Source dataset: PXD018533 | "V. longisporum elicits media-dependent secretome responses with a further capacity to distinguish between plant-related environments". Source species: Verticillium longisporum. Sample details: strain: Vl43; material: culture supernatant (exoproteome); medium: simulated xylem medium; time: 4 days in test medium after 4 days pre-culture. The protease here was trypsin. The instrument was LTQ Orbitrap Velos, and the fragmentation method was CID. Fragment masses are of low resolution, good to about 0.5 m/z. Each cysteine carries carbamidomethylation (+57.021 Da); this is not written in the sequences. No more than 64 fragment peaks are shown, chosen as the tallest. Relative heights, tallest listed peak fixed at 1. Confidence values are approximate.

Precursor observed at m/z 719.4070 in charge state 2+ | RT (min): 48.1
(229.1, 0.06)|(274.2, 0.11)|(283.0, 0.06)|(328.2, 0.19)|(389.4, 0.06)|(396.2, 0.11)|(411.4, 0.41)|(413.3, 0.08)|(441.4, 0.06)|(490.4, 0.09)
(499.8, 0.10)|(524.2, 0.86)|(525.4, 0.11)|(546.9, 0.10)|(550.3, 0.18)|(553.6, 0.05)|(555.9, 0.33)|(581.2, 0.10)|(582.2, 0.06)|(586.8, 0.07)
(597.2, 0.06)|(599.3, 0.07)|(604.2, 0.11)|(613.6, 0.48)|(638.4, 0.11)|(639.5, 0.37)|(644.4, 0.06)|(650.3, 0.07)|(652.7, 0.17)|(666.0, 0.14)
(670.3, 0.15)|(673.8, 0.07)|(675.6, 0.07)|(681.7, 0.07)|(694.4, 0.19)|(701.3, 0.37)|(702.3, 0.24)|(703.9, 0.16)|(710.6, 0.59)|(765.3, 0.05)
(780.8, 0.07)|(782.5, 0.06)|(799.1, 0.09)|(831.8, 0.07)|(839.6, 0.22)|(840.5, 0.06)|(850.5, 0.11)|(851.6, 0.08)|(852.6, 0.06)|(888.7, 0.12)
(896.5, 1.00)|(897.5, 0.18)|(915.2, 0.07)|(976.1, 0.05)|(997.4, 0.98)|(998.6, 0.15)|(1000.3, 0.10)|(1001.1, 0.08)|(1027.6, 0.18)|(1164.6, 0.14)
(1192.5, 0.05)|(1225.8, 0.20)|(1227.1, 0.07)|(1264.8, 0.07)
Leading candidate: VLDLTGLSDIHVR
Match probability: 99%
Modified residues: none
Chemical formula: C63H108N18O20
Precursor mass error: +0.5 ppm
Matched intensity: 67%
Bonds covered: 10 of 12
Residues whose order the peaks leave open: L7-S8, V12-R13
Labelled peaks:
- 896.5: y8
- 997.4: y9
- 524.2: y4
- 710.6: precursor-H2O^2
- 613.6: y11^2
- 411.4: y3
- 639.5: y5
- 555.9: y10^2
- 839.6: y7
- 1225.8: y11
- 328.2: b3
- 694.4: b7-H2O
- 1027.6: b10
- 897.5: y8 iso1
- 670.3: y12^2
- 998.6: y9 iso1
- 1164.6: b11
- 274.2: y2
- 525.4: y4 iso1
- 546.9: y10-H2O^2
- 581.2: b6-H2O
- 490.4: y9-H2O^2
- 413.3: a4
- 599.3: b6
- 840.5: y7 iso1
- 441.4: b4